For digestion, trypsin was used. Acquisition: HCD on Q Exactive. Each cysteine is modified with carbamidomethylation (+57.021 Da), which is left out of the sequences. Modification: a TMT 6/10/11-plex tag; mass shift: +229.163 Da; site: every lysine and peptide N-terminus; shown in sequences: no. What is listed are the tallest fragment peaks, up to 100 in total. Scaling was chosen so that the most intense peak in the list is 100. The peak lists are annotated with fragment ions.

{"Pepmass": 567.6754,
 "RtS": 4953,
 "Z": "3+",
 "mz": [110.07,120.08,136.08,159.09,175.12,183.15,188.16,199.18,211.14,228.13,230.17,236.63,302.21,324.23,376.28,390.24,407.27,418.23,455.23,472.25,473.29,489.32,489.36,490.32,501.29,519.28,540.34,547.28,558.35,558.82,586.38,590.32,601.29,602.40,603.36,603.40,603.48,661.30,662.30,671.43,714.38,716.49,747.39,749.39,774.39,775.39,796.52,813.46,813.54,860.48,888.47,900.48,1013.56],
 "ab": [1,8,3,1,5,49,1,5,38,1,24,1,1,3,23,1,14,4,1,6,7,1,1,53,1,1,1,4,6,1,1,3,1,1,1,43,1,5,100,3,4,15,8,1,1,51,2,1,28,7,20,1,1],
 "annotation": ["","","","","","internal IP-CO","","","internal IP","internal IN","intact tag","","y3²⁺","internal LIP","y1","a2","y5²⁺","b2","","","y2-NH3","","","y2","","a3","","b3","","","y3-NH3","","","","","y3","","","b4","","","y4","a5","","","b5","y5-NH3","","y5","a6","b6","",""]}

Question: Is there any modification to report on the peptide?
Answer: No, none.

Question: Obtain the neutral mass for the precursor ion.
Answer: Neutral mass: 1700.004 Da; formula: (m/z − 1.00728) × 3.

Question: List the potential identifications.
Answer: GMEDLIPLINK (confidence 99%)

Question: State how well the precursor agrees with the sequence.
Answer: The theoretical m/z is 567.6722, which gives an error of +5.6 ppm.

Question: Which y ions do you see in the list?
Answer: y1, y2, y3, y4 and y5.

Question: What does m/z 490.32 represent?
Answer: m/z 490.32 is y2: the last 2 residues (NK), charge 1+.